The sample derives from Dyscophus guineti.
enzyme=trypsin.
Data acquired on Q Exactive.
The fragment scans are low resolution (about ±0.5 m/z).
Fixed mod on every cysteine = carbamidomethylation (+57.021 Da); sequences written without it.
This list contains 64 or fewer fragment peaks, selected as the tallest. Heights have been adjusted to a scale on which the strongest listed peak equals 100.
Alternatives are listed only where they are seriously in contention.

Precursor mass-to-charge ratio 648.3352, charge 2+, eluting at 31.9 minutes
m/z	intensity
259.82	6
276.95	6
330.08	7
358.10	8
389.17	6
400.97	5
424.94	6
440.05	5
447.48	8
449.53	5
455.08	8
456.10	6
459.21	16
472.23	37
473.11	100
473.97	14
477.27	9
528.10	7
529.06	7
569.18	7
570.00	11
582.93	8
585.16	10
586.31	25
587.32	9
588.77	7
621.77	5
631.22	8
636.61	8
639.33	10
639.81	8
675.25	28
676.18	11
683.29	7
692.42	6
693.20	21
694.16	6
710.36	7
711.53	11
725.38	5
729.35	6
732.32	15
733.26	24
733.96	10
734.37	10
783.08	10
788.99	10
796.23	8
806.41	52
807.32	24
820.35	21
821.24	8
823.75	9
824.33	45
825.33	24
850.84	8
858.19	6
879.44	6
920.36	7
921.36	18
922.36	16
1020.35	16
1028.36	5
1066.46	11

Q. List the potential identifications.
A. EFVTSFLPNNK (99%)

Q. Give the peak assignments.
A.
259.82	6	?
276.95	6	b2
330.08	7	?
358.10	8	b3-H2O or y3-NH3
389.17	6	?
400.97	5	?
424.94	6	?
440.05	5	?
447.48	8	?
449.53	5	?
455.08	8	y4-NH3
456.10	6	?
459.21	16	b4-H2O
472.23	37	y4
473.11	100	?
473.97	14	?
477.27	9	b4
528.10	7	?
529.06	7	?
569.18	7	?
570.00	11	?
582.93	8	?
585.16	10	y5
586.31	25	?
587.32	9	?
588.77	7	?
621.77	5	?
631.22	8	?
636.61	8	?
639.33	10	p-H2O++
639.81	8	?
675.25	28	?
676.18	11	?
683.29	7	a6
692.42	6	?
693.20	21	b6-H2O
694.16	6	b6-H2O M+1
710.36	7	?
711.53	11	?
725.38	5	?
729.35	6	?
732.32	15	y6
733.26	24	?
733.96	10	?
734.37	10	?
783.08	10	?
788.99	10	?
796.23	8	?
806.41	52	b7-H2O
807.32	24	b7-H2O M+1
820.35	21	?
821.24	8	?
823.75	9	?
824.33	45	b7
825.33	24	b7 M+1
850.84	8	?
858.19	6	?
879.44	6	?
920.36	7	y8
921.36	18	b8
922.36	16	?
1020.35	16	?
1028.36	5	?
1066.46	11	?

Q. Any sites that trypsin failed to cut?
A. None were missed.